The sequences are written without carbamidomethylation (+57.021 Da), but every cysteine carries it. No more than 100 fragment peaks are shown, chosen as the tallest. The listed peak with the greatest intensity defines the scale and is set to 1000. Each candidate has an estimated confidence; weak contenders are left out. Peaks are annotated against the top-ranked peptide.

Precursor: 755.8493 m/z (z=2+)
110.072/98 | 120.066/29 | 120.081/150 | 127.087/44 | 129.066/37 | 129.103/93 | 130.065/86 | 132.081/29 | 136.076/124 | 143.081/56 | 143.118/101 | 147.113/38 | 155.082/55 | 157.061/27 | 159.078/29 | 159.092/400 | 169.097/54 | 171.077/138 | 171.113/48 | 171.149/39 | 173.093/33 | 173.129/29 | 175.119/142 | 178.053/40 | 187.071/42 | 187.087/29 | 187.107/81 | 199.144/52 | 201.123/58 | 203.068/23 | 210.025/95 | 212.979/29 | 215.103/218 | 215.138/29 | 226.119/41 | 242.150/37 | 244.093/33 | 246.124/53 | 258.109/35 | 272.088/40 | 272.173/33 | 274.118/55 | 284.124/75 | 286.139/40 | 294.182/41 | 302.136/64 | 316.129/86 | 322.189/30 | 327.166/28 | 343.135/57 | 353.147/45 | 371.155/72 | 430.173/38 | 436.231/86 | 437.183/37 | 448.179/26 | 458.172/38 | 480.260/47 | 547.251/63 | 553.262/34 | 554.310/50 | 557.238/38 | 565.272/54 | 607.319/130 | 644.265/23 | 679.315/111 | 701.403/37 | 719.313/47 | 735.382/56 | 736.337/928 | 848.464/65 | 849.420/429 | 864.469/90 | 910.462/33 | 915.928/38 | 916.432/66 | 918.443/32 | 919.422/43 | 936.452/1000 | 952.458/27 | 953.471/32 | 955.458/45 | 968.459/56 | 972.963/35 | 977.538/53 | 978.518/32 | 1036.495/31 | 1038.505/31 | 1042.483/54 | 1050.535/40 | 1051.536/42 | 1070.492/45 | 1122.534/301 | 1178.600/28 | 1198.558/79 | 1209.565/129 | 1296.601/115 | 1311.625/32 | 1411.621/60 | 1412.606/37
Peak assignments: 175.119 (y1 +R), 322.189 (y2 +F), 436.231 (y3 +N), 565.272 (y4 +E), 679.315 (y5 +N), 736.337 (y6 +G), 849.420 (y7 +I), 936.452 (y8 +S), 1122.534 (y9 +W), 1209.565 (y10 +S), 1296.601 (y11 +S), 1411.621 (y12 +D), 215.103 (b2 +VD), 302.136 (b3 +S), 719.313 (y6-NH3), 918.443 (y8-H2O), 919.422 (y8-NH3), 553.262 (y9-NH3^2+), 284.124 (b3-H2O), 371.155 (b4-H2O), 557.238 (b5-H2O), 644.265 (b6-H2O), 187.107 (a2), 143.118 (int(IG-CO)), 171.113 (int(IG)), 173.129 (int(SI-CO)), 201.123 (int(SI)), 203.068 (int(DS)), 244.093 (int(NE)), 246.124 (int(SW-CO)), 274.118 (int(SW)), 448.179 (int(SSWS)), 120.081 (Imm-F), 159.092 (Imm-W)
Suggested sequence: VDSSWSIGNENFR (very strong, 99%)
Chemical formula: C65H95N19O23
Precursor error: -0.5 ppm
Share of listed intensity explained: 61%
Bonds covered: 12 of 12
Stretches of unproven order: none

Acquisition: Species: Homo sapiens. Sample conditions: material: lung tissue; clinical group: lung adenocarcinoma tumor; method: nanoLC-MS/MS, Q Exactive Plus, data-dependent, label-free. Fragmentation used: HCD.